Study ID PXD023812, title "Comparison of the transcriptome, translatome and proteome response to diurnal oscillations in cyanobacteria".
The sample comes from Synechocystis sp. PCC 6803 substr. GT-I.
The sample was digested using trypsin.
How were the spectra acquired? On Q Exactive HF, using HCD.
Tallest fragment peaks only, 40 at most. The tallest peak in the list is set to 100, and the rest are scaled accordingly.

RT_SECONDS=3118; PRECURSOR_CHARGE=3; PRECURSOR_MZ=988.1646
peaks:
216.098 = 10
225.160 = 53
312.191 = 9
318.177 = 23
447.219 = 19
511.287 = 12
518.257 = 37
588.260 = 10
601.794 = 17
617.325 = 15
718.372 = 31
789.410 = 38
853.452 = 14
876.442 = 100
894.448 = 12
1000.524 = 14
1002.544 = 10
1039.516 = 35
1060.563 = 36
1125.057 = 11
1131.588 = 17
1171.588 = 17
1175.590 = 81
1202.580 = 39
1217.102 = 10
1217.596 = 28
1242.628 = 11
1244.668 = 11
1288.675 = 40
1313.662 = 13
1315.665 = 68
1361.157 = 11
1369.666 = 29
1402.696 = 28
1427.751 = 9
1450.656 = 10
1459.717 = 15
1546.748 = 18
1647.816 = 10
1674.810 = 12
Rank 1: [Delta:H(2)C(2)]-VVSQADARGEYLSGSQLDALSATVAEGNK
Confidence: 0.45
Not ruled out: another sequence or form [0.55]
Annotated peaks: int. SQ at 216.10 | b2 at 225.16 | b3 at 312.19 | y3 at 318.18 | y4 at 447.22 | b5 at 511.29 | y5 at 518.26 | b11²⁺ at 601.79 | y6 at 617.33 | y7 at 718.37 | y8 at 789.41 | b8 at 853.45 | y9 at 876.44 | b17²⁺ at 894.45 | b10 at 1039.52 | y11 at 1060.56 | y22-NH3²⁺ at 1125.06 | y12 at 1175.59 | b11 at 1202.58 | y24-H2O²⁺ at 1217.60 | y13 at 1288.68 | b12 at 1315.67 | y27-NH3²⁺ at 1361.16 | y27²⁺ at 1369.67 | b13 at 1402.70 | b14 at 1459.72 | b15 at 1546.75 | y17 at 1647.82 | b16 at 1674.81